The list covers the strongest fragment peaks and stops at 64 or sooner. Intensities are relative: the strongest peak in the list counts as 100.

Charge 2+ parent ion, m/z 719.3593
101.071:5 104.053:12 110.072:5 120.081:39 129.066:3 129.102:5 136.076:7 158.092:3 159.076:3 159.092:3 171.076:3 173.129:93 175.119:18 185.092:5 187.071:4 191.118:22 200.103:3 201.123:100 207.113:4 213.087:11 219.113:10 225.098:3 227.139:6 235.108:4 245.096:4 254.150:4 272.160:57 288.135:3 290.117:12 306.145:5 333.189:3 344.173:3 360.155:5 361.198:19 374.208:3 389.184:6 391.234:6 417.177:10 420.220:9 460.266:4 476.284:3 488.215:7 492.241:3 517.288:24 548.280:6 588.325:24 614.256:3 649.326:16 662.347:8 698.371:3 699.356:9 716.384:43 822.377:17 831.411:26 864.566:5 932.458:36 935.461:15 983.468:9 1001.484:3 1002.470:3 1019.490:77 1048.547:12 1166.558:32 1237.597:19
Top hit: SLAFSTDQAGVWR
Confidence: very strong, 99%
Other possibilities: nothing close
PTMs: none
Elemental formula: C64H96N18O20
Calculated mass: 1436.7048 Da
Mass error: -0.5 ppm
Matched intensity: 75%
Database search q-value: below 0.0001
Protein's organism: Dicentrarchus labrax
Precursor neutral mass: 1436.704 Da
Stretches of unproven order: S1-L2
Fragment matches: 201.12 (b2); 173.13 (a2); 1019.49 (y9); 272.16 (b3); 716.38 (y6); 120.08 (Imm-F); 932.46 (y8); 1166.56 (y10); 831.41 (y7); 517.29 (y4); 588.33 (y5); 191.12 (int. AF-CO); 1237.60 (y11); 361.20 (y2); 175.12 (y1); 219.11 (int. AF); 699.36 (y6-NH3); 101.07 (Imm-Q); 306.15 (int. AFS); 235.11 (int. FS); 460.27 (y3); 254.15 (b3-H2O); 207.11 (int. FS-CO); 159.09 (Imm-W); 344.17 (y2-NH3); 288.14 (int. AFS-H2O); 1001.48 (y9-H2O); 1002.47 (y9-NH3); 158.09 (y1-NH3); 129.07 (int. AG); 200.10 (int. QA)

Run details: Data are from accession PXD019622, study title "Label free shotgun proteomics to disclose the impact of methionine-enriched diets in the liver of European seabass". The sample was obtained from Dicentrarchus labrax. European seabass juveniles were fed plant-based diets with four dietary methionine levels (0.77%, 1%, 1.36% and 1.66% w/w; 1% is the reference diet) for 85 days in triplicate tanks. Liver proteomes of three fish per tank (nine per diet) were compared by label-free shotgun proteomics to assess the hepatic response to methionine supplementation. Experimental condition: material: liver; time: 85 days of feeding. Digest: trypsin. Measurements were performed with Q Exactive as the instrument.